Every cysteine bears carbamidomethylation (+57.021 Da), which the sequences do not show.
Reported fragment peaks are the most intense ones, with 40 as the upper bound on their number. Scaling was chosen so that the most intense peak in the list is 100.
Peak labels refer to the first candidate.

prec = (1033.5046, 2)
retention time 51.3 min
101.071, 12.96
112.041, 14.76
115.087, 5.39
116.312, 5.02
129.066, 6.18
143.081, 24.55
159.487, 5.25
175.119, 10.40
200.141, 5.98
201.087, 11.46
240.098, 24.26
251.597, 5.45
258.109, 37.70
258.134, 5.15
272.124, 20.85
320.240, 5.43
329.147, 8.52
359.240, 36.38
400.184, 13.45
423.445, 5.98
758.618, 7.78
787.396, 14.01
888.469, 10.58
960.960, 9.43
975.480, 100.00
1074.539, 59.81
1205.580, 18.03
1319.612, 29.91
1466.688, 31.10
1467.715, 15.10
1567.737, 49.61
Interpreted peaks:
* 975.480 = y10
* 1074.539 = y11
* 1567.737 = y15
* 258.109 = internal EQ
* 359.240 = y3
* 1466.688 = y14
* 1319.612 = y13
* 143.081 = b2
* 240.098 = internal EQ-H2O
* 272.124 = b3
* 1205.580 = y12
* 787.396 = y8
* 400.184 = b4
* 101.071 = immonium Q
* 201.087 = internal AE
* 888.469 = y9
* 175.119 = y1
* 129.066 = internal GA
* 115.087 = a2
Suggested sequence: AAEQVTFNMVSTGAANDLAR (99%)
Elemental formula: C86H140N26O31S | Calculated mass: 2064.9899 Da | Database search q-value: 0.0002 | Protein: ATP-dependent zinc metalloprotease FtsH (sH, S6A269) | Residues: 529-548 | Order not shown by the fragments: G13-D17, L18-A19

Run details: Conditions of this sample: organism: Treponema pedis; material: cell pellet. Proteolysis: trypsin. Spectra from Q Exactive.